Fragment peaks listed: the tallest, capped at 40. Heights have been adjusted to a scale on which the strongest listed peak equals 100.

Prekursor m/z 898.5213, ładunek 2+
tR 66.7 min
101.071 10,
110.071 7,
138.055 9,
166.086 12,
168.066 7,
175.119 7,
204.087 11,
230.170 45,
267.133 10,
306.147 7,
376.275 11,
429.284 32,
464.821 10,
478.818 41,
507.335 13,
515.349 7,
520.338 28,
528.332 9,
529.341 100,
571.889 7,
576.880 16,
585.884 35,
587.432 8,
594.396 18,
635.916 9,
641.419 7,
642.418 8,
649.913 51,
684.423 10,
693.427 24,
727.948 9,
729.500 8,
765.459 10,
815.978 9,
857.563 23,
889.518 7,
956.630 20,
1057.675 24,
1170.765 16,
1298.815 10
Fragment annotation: imm(Q) at 101.071 | y1 at 166.086 | cleaved tag at 230.170 | y2 at 267.133 | y3-18 at 306.147 | b6-18^2+ at 520.338 | b6^2+ at 529.341 | b7-18^2+ at 576.880 | b7^2+ at 585.884 | b1 at 587.432 | b8^2+ at 649.913 | b9-18^2+ at 684.423 | b9^2+ at 693.427 | b10-18^2+ at 727.948 | b3 at 729.500 | b11^2+ at 765.459 | b12^2+ at 815.978 | b4 at 857.563 | p-18^2+ at 889.518 | b5 at 956.630 | b6 at 1057.675 | b7 at 1170.765 | b8 at 1298.815
Best candidate: (+229.16)-K(+229.16)AAQVTIQSSGTF - confident, 99%
PTMs: a TMT 6/10/11-plex tag on the N-terminus and a TMT 6/10/11-plex tag on K1
Chemical formula: C74[13C]8H136N18[15N]2O24
Theoretical neutral mass: 1795.0245 Da
Precursor error: +1.9 ppm
Matched intensity: 70%
From protein: Alpha-2-macroglobulin (A2M, Q7SIH1)
Location: 1311-1323
Species: Bos taurus
Observed mass: 1795.028 Da

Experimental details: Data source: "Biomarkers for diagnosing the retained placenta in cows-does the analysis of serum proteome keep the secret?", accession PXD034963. The sample was sourced from Bos taurus. Recorded for this sample: material: serum; time: 12-24 h after calving; mixed groups: retained placenta and physiologic puerperium samples plus pooled internal standard. Protease: trypsin. Run on Q Exactive.